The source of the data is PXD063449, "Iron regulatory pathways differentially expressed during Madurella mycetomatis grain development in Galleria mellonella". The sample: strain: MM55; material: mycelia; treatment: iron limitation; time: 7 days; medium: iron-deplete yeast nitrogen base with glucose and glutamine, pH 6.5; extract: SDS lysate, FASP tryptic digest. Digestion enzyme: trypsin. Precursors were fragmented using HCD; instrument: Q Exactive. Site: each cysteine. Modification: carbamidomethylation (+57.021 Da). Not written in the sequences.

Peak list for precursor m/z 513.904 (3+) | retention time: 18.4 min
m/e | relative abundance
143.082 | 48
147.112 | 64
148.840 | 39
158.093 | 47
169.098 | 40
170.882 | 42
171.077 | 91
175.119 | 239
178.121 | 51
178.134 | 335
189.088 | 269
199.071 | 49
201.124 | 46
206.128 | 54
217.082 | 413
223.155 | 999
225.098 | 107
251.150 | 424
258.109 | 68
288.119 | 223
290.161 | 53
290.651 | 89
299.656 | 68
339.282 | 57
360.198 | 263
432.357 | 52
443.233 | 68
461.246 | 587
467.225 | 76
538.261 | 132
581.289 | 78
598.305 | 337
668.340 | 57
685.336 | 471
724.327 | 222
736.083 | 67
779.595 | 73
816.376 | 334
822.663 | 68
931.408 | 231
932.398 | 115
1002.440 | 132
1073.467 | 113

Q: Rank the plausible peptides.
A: HISEAADMSHTGQR (prob. 0.99)

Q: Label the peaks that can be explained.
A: int. AA 143.082, y1-NH3 158.093, y1 175.119, int. SE-CO 189.088, int. SE-H2O 199.071, int. IS 201.124, int. SE 217.082, a2 223.155, int. SH 225.098, b2 251.150, int. AAD 258.109, int. SEA 288.119, y5-H2O++ 290.651, y5++ 299.656, y3 360.198, y4-H2O 443.233, y4 461.246, b4 467.225, b5 538.261, y5 598.305, y6 685.336, b7 724.327, y7 816.376, y8 931.408, y9 1002.440

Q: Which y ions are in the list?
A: y1, y3, y4, y5, y6, y7, y8 and y9.

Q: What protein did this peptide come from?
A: D-amino-acid oxidase (MMYC01_201618, A0A175WE37), residues 173 to 186.

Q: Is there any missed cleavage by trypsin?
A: None.

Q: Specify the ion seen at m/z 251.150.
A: The signal at m/z 251.150 is annotated b2: the first 2 residues (HI), charge 1+.